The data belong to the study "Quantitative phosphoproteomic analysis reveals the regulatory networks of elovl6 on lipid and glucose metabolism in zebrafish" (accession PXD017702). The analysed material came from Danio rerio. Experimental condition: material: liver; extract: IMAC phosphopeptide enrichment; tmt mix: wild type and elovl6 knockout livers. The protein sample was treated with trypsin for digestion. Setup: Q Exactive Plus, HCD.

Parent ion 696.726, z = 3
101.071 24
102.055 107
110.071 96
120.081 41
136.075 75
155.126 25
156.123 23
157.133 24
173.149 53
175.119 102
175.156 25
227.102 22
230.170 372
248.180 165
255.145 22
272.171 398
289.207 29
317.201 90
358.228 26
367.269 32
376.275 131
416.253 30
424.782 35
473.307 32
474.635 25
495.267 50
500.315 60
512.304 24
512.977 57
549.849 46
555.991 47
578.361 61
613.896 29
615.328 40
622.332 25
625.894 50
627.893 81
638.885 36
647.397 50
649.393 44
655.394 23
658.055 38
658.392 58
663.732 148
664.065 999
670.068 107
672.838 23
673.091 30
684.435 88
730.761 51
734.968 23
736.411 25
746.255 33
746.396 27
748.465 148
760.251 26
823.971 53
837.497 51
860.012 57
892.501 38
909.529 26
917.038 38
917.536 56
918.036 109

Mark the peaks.
imm Q at 101.071, imm E at 102.055, y1 at 175.119, cleaved tag at 230.170, y2-NH3 at 255.145, y2 at 272.171, a1 at 289.207, b1 at 317.201, y5-H3PO4 at 495.267, b5(2+) at 500.315, b6(2+) at 549.849, b7(2+) at 578.361, b8(2+) at 627.893, parent-H3PO4(3+) at 664.065, b9(2+) at 684.435, y7-H3PO4 at 736.411, b10(2+) at 748.465, y14-H3PO4(2+) at 837.497, b13-H3PO4(2+) at 860.012, y9-H3PO4 at 892.501

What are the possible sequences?
[TMT6plex]-SPVK[TMT6plex]EVGVLQPGS[Phospho]PR
Est. probability: 0.99

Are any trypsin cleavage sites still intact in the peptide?
n = 1; after K4.

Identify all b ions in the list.
b1, b5, b6, b7, b8, b9 and b10.

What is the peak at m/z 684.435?
m/z 684.435 corresponds to b9(2+), i.e. the first 9 residues (SPVKEVGVL), charge 2+.

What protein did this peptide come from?
Uncharacterized protein crybg1a isoform X1 (crybg1a, A0ACD6B641), residues 996 to 1010.